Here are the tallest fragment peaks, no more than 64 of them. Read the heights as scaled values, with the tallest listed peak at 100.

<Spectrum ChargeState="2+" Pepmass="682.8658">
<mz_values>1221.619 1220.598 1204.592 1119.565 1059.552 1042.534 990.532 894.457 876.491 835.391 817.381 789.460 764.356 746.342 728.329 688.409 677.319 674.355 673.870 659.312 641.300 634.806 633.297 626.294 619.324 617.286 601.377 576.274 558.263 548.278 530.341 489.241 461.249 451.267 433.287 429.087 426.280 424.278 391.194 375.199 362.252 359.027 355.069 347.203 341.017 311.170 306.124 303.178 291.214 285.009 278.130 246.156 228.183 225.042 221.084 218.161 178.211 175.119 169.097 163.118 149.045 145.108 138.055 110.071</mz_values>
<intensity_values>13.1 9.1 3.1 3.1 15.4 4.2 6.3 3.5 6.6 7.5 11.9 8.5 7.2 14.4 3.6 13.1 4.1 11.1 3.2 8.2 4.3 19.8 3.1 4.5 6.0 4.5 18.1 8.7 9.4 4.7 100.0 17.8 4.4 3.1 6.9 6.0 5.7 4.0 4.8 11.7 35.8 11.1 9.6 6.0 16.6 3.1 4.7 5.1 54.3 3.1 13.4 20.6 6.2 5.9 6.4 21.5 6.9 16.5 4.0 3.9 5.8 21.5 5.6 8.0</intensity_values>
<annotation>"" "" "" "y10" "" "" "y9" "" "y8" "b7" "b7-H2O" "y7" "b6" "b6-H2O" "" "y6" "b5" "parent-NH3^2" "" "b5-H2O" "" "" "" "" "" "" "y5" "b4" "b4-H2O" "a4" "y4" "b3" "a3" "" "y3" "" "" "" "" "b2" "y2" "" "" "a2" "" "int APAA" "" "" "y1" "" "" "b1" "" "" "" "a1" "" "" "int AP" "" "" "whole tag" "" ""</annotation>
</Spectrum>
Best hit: (+144.10)-TENSTSAPAAK(+144.10)
Certainty: 99%
Not ruled out: none
Modified residues: an iTRAQ 4-plex tag on the N-terminus and an iTRAQ 4-plex tag on K11 | Molecular formula: C51[13C]6H97N15[15N]2O21 | Calculated mass: 1363.7187 Da | Mass error: -1.2 ppm | Share of listed intensity explained: 64% | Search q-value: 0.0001 | Measured neutral mass: 1363.717 Da | Order not fixed by the main ion series: none

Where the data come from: Species: Mus musculus. Sample details: material: sperm; itraq mix: Cmtm4 knockout and wild type. The digestion used trypsin. Spectra were acquired on Q Exactive.